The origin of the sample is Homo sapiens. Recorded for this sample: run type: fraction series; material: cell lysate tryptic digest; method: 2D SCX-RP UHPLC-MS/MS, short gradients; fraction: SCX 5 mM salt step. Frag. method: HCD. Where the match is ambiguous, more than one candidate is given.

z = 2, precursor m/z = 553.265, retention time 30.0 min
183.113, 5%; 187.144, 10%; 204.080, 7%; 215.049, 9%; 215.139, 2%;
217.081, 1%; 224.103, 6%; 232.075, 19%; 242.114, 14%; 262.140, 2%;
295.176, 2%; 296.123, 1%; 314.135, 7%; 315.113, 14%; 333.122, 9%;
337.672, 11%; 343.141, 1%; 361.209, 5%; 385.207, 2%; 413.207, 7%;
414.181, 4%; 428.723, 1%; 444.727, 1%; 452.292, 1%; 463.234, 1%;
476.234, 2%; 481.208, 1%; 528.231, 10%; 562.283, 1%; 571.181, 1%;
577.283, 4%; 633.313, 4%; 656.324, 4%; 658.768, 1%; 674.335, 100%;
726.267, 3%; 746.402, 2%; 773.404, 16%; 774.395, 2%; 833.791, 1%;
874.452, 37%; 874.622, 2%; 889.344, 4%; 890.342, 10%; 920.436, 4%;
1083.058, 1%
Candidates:
- AC(+57.02)TVPTDVDK	very high, 99%
Mods: carbamidomethylation on C2 | Chemical formula: C45H76N12O18S | Calculated mass: 1104.5121 Da | Share of listed intensity explained: 74% | Bonds covered: 7 of 9 | Protein's organism: Homo sapiens
Marked peaks: y6 at 674.34, y8 at 874.45, b2 at 232.08, y7 at 773.40, b3-H2O at 315.11, y6²⁺ at 337.67, PTDVD internal at 528.23, b3 at 333.12, a2 at 204.08, PTD internal at 314.14, VPTD internal at 413.21, y3 at 361.21, b4-H2O at 414.18, y5 at 577.28, y6-H2O at 656.32, y2 at 262.14, y4 at 476.23, TD internal at 217.08, PTD-H2O internal at 296.12, y8-H2O²⁺ at 428.72